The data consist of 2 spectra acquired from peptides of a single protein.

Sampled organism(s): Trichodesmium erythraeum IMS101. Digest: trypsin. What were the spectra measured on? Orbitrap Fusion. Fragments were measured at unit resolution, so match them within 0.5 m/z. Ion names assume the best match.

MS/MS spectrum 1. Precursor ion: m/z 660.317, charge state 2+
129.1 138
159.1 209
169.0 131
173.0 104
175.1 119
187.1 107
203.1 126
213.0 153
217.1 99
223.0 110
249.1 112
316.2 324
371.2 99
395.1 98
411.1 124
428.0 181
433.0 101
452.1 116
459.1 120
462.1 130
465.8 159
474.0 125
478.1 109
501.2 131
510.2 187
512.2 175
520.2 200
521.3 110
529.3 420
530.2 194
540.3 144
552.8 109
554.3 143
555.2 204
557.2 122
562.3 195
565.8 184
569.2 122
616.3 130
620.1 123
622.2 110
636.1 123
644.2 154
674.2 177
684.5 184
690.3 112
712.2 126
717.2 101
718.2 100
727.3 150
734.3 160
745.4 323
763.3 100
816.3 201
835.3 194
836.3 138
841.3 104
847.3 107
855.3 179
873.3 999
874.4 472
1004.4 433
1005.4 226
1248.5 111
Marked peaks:
ion	m/z
y1	175.1
y3	371.2
y5	529.3
y6	644.2
y7	745.4
y8	816.3
y9	873.3
y10	1004.4
b2	203.1
b3	316.2
y4-17	411.1
y5-17	512.2
y7-18	727.3
b6-18	557.2
a8	763.3
y5 M+1	530.2
y9 M+1	874.4
y10 M+1	1005.4
Candidates, best first:
  SDIMGATDTGPVR, confident, 99%

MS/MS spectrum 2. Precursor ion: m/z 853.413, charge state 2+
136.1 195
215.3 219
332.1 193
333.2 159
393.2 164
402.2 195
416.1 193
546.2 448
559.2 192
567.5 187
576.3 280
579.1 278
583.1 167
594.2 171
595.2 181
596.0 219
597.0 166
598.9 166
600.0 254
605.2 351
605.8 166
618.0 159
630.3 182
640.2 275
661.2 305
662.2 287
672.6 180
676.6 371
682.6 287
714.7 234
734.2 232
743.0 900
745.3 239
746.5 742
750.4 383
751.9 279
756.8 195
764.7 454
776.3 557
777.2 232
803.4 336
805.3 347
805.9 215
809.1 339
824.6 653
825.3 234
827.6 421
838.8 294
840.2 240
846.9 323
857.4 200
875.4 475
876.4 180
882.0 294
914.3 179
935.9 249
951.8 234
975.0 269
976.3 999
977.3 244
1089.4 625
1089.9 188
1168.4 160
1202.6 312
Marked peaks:
ion	m/z
y5	546.2
y6	661.2
y7	776.3
y8	875.4
y9	976.3
y10	1089.4
y11	1202.6
y8-18	857.4
b5-17	600.0
y7 M+1	777.2
y8 M+1	876.4
y9 M+1	977.3
Candidates, best first:
  NTC[+57.0215]QLLTVDDNVASR, confident, 99%

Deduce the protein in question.
Protein serine/threonine phosphatase (Tery_1950, Q113X1).

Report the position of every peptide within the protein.
SDIMGATDTGPVR (253-265), NTCQLLTVDDNVASR (409-423).

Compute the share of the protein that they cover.
A total of 28 of 645 residues (4%).